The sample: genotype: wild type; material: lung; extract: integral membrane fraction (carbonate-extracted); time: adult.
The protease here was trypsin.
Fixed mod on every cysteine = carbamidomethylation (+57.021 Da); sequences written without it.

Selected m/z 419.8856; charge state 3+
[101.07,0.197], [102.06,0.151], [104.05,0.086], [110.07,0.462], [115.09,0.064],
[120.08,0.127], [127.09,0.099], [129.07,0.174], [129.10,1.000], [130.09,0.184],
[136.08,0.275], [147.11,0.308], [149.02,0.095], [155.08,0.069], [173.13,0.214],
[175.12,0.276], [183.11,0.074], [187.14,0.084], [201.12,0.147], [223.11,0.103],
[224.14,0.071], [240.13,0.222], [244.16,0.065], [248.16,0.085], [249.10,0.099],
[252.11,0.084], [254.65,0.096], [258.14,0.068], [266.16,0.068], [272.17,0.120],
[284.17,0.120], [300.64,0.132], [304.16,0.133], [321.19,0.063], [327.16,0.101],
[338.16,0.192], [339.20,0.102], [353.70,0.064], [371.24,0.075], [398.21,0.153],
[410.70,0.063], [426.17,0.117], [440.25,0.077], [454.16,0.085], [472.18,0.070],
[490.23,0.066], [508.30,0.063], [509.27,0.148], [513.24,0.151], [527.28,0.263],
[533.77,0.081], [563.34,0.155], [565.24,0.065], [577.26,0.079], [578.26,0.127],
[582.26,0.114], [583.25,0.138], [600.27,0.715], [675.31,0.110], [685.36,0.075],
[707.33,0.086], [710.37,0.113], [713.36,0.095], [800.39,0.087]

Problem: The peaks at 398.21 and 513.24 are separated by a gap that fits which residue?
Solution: The residue mass of aspartate (D) is 115.03, which matches the gap of 115.03.

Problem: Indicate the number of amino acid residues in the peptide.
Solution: A total of 11 residues.

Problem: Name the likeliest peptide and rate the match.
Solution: EKVTSLSDNHK (confidence 0.99)

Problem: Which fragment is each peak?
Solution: a1 (102.06) | Imm-H (110.07) | y1-18 (129.10) | y1-17 (130.09) | y1 (147.11) | b2-18 (240.13) | b2 (258.14) | y2-18 (266.16) | y2 (284.17) | y5(2+) (300.64) | b3-18 (339.20) | y3 (398.21) | b4-18 (440.25) | internal SDNH (454.16) | y4 (513.24) | b5-18 (527.28) | y5-18 (582.26) | y5-17 (583.25) | y5 (600.27) | y6 (713.36) | y7 (800.39)

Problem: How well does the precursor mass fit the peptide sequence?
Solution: By calculation the m/z is 419.8860, which means an error of -0.9 ppm.

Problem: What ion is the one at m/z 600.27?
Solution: The ion y5 accounts for m/z 600.27: the last 5 residues (SDNHK), charge 1+.

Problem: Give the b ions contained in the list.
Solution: b2.

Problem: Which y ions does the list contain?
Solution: y1, y2, y3, y4, y5, y6 and y7.